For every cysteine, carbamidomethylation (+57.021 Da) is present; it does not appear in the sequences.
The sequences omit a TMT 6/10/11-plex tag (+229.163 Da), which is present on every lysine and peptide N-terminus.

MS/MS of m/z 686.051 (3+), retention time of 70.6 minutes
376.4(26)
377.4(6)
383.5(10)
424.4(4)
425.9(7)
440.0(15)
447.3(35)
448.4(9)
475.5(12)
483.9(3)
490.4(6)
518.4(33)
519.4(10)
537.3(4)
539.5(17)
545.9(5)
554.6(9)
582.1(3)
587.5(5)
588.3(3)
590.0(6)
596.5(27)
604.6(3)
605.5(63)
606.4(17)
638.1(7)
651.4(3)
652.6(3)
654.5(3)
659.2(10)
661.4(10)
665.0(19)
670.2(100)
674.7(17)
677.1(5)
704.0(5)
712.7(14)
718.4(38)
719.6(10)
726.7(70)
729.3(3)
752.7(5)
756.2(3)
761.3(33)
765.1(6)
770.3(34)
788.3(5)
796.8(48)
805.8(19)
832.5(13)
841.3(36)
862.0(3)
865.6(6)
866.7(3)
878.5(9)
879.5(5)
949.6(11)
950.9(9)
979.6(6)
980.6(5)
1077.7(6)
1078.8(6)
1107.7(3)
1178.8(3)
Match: GHLNNIAQNM(ox)LSAAK
ID confidence: 0.99
Mods: oxidation on M10
Formula: C82[13C]8H152N24[15N]2O26S
Neutral mass: 2055.131 Da
Order not fixed by the main ion series: G1-H2
Assigned peaks: 670.2 -> b_10++, 726.7 -> b_11++, 605.5 -> y_4+, 718.4 -> y_5+, 841.3 -> b_14++, 447.3 -> y_2+, 770.3 -> b_12++, 518.4 -> y_3+, 596.5 -> b_9++, 376.4 -> y_1+, 805.8 -> b_13++, 606.4 -> y_4+ 13C, 539.5 -> b_8++, 440.0 -> b_6++, 475.5 -> b_7++, 949.6 -> b_7+, 719.6 -> y_5+ 13C, 383.5 -> b_5++, 878.5 -> b_6+, 554.6 -> y_8++, 448.4 -> y_2+ 13C, 590.0 -> y_9++, 865.6 -> y_6+, 1077.7 -> b_8+, 490.4 -> y_7++, 979.6 -> y_7+, 377.4 -> y_1+ 13C, 879.5 -> b_6+ 13C, 537.3 -> b_3+, 424.4 -> b_2+, 1178.8 -> y_9+, 866.7 -> y_6+ 13C, 1107.7 -> y_8+, 651.4 -> b_4+

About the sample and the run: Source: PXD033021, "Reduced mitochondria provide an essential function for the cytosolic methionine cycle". The sample analysed here came from Paratrimastix pyriformis. Sample details: material: cells; tmt channels: differential centrifugation subcellular fractions (LOPIT). Protease for the digest: trypsin. Which instrument and fragmentation? Orbitrap Fusion and CID. Fragment m/z values are accurate only to about 0.5.